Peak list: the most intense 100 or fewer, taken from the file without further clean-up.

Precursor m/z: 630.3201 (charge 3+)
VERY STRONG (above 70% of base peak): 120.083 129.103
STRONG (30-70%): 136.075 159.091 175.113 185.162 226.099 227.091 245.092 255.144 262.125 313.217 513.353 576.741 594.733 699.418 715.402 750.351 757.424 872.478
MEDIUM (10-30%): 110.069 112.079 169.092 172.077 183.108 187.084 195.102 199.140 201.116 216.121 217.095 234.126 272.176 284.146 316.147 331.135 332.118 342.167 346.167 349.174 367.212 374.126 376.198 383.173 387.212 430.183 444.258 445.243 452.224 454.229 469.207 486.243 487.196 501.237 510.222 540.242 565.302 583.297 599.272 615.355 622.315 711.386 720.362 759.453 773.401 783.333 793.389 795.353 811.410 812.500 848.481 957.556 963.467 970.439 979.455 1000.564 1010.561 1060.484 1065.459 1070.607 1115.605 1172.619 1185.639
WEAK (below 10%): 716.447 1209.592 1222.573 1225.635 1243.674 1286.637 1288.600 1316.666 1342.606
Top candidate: LVENM[Oxidation]TDEEIWKLPR (70%); FNAAIEAGDKDAAQAQLR (5%)
Precursor neutral mass: 1887.938 Da
Peak annotations (top candidate):
272.176,y2
513.353,y4
699.418,y5
812.500,y6
1070.607,y8
1185.639,y9
255.144,y2-NH3
185.162,a2
159.091,immonium W

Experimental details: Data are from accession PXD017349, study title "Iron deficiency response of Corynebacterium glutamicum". This one is from Corynebacterium glutamicum ATCC 13032. The study examines how the soil bacterium Corynebacterium glutamicum adjusts its proteome to iron limitation during growth in glucose minimal medium. Wild-type cells were grown with regular (36 µM) or low (1 µM) iron in biological triplicates, with technical replicates, and harvested in late exponential phase. They were analysed by shotgun nanoLC-MS/MS and SWATH-MS quantification. Sample details: strain: ATCC 13032; genotype: wild type; material: cells; medium: glucose minimal medium; time: late exponential phase; treatment: regular iron; dose: 36 µM iron. Digestion was done with trypsin. These spectra were measured on TripleTOF 6600.